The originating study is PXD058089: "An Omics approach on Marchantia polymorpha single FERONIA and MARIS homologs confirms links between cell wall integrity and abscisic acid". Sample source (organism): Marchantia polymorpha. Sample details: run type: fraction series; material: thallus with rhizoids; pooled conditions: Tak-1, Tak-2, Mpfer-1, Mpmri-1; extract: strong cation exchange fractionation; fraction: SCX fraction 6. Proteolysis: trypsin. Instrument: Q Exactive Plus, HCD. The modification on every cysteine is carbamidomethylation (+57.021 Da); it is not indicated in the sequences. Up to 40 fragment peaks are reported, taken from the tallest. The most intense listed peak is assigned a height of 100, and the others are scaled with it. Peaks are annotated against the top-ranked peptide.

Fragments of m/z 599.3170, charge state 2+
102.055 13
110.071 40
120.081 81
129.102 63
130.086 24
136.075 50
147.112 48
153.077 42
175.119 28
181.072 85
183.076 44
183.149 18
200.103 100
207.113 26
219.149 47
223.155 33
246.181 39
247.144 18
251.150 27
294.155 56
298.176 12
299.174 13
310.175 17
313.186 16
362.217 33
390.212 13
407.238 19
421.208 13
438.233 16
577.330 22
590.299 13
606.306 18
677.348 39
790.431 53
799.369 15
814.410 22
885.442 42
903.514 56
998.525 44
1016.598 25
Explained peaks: 147.112 y1, 310.175 y2, 438.233 y3, 814.410 y6, 885.442 y7, 998.525 y8, 200.103 b2, 313.186 b3, 129.102 y1-H2O, 130.086 y1-NH3, 421.208 y3-NH3, 183.076 b2-NH3, 136.075 imm Y
Peptide: AQLANYVQYK
Confidence: 99%
Competing matches: none in contention
Mass error: +0.4 ppm; Explained intensity: 36%; Bonds covered: 6 of 9; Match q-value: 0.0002; Taxon: Marchantia polymorpha; Order taken from the database: A1-Q2, N5-V7